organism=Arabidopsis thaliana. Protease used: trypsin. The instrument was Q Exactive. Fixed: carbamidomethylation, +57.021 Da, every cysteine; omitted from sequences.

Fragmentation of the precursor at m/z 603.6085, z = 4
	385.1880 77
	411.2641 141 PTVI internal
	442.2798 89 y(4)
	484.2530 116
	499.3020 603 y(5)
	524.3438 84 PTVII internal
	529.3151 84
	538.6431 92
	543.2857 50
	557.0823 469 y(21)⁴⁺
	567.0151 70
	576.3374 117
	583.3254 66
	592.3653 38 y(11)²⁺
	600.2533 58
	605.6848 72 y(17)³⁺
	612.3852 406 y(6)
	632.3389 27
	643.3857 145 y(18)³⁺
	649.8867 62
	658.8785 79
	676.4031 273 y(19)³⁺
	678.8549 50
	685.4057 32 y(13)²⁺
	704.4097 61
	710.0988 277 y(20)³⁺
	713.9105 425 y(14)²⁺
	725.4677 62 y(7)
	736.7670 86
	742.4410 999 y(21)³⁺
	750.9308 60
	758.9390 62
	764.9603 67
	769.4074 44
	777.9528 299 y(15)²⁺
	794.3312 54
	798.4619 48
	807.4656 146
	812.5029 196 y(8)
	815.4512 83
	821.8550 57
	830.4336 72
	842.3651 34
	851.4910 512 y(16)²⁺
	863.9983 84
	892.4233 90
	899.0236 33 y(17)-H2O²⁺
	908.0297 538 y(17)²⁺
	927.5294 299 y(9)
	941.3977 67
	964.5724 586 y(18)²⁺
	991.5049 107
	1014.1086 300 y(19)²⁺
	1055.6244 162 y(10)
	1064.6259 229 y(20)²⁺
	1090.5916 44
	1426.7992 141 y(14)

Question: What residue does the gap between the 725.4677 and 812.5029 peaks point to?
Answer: The gap is 87.0352, which matches serine (S), residue mass 87.0320.

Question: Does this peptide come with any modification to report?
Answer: None to report.

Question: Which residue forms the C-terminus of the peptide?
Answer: Arginine, R.

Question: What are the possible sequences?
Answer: {"SVPTVIIFKGGEKKDSIIGAVPR": 0.99}